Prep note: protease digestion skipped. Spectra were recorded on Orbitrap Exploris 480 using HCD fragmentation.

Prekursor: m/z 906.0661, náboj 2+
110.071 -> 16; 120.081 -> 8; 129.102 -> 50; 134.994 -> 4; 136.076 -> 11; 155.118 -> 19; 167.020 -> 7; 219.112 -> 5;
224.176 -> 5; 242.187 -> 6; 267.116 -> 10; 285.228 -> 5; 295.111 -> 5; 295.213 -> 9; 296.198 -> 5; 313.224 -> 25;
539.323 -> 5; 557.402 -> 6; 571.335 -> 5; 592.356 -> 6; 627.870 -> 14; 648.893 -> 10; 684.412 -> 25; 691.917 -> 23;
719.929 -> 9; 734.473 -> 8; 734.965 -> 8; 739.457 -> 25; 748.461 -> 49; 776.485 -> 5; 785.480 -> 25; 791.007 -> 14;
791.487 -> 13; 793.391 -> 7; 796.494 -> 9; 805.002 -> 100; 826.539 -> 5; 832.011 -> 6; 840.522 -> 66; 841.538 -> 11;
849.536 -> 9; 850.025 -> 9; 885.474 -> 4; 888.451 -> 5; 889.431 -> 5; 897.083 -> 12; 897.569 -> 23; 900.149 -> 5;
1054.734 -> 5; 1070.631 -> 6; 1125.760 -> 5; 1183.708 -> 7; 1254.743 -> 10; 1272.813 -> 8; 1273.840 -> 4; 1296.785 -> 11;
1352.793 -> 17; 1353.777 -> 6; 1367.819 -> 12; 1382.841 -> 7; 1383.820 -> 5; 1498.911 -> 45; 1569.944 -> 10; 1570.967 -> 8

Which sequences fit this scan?
- KLAPEFAKRNVKLIAL 99%

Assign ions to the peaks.
y5 at 557.402; y10 at 1125.760; y11 at 1272.813; y13 at 1498.911; y14 at 1569.944; y14++ at 785.480; b2 at 242.187; b3 at 313.224; b5 at 539.323; b11 at 1254.743; b11++ at 627.870; b12 at 1382.841; b12++ at 691.917; b13++ at 748.461; b14++ at 805.002; b15++ at 840.522; b2-H2O at 224.176; b3-H2O at 295.213; b3-NH3 at 296.198; b13-H2O++ at 739.457; b14-NH3++ at 796.494; b15-NH3++ at 832.011; a3 at 285.228; int(FA) at 219.112; Imm-F at 120.081